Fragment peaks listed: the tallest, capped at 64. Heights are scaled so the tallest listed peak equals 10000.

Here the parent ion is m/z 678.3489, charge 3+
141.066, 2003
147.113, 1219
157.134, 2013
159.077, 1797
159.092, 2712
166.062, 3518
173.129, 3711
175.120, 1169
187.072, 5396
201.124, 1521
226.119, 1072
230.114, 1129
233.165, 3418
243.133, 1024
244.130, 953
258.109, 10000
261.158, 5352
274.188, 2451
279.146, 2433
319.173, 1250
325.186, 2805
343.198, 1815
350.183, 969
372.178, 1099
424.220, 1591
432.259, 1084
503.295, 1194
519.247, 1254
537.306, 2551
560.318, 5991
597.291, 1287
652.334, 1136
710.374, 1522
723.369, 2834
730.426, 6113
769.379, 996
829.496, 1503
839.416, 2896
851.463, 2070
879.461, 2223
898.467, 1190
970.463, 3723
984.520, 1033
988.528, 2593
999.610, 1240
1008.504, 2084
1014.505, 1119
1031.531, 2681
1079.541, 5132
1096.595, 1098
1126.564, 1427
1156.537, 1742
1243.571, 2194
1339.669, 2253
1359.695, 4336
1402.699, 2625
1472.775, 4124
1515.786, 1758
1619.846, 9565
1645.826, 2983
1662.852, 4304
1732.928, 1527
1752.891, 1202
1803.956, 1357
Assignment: ADAIFIEELHK[+43.0058]ADLYNK (0.60)
Measured neutral mass: 2032.025 Da
Peak annotations:
258.109 → b3
187.072 → b2
261.158 → y2
1662.852 → y13
1645.826 → y13-NH3
723.369 → y6
1031.531 → y8
1402.699 → y11
537.306 → y4
879.461 → y14-H2O++
159.077 → a2
1515.786 → y12
424.220 → y3
519.247 → internal FIEE
147.113 → y1
652.334 → y5
230.114 → a3
1014.505 → y8-NH3
372.178 → internal IEE
244.130 → y2-NH3

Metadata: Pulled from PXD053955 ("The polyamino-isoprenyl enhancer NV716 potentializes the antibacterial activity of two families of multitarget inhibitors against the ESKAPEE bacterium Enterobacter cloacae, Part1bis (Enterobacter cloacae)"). Organism of origin: Enterobacter cloacae. Sample details: strain: ATCC 23355; material: cell lysate; extract: streptavidin enrichment of click-labelled proteins. Cleavage enzyme: trypsin. The spectra were recorded on Q Exactive Plus. Processing: isotope clusters collapsed and converted to charge 1; other peaks left as measured.